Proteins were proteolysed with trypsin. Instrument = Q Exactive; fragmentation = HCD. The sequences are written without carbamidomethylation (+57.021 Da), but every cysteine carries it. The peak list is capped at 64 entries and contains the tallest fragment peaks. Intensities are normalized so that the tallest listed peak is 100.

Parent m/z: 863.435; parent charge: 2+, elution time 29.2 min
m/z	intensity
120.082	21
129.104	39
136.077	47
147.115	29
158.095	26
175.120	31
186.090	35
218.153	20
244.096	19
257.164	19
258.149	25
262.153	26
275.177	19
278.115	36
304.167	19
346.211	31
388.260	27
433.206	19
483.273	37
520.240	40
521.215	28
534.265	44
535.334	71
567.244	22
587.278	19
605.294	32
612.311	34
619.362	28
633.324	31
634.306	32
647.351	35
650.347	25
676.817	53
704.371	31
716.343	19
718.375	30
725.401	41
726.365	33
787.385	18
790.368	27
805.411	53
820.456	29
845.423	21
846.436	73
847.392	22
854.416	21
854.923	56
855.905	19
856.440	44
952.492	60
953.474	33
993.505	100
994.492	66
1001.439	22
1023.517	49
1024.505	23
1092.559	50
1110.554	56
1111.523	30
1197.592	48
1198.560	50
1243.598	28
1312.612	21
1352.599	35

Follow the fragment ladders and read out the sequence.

Neutral mass 1724.855 Da (precursor m/z 863.435, 2+).

y series, C-terminal end first, starting from the mass of water plus a proton (19.018):
y1 147.115: +128.097 = K
y2 275.177: +128.062 = Q
y3 346.211: +71.034 = A
y4 483.273: +137.062 = H
y5 612.311: +129.038 = E
y6 725.401: +113.090 = L/I
y7 856.440: +131.039 = M
y8 993.505: +137.065 = H
y9 1092.559: +99.054 = V
Delta mass, final y ion to intact peptide (MH+): 633.30 = an unread stretch

Reading from the N-terminal end, the b series starts at a proton (1.007):
b2 278.115: +277.108 = maybe N + Y; order not shown
b? 1001.439: +723.324 = an unread stretch

Given the precursor mass, the b ion at 278.115 and the y ion at 1092.559 break bonds that are 356.20 apart: an unread stretch

So far the sequence reads [277.108][356.20]VHMLEHAQK, with masses in place of the unread parts. Mass does not tell L from I, so L stands for either.

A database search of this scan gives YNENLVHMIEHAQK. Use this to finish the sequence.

Gap 277.108 -> YN (277.106)
Gap 356.20 -> ENL (356.170)
Calculated mass 1724.830 Da; observed 1724.855 Da.

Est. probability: 0.99
Fragment matches:
m/z 129.104: y1-H2O
m/z 136.077: immonium Y
m/z 147.115: y1
m/z 257.164: y2-H2O
m/z 258.149: y2-NH3
m/z 275.177: y2
m/z 278.115: b2
m/z 346.211: y3
m/z 483.273: y4
m/z 612.311: y5
m/z 716.343: y12-NH3 2+
m/z 725.401: y6
m/z 790.368: b13 2+
m/z 854.416: prec-H2O 2+
m/z 854.923: prec-NH3 2+
m/z 856.440: y7
m/z 993.505: y8
m/z 1001.439: b8
m/z 1092.559: y9
m/z 1243.598: b10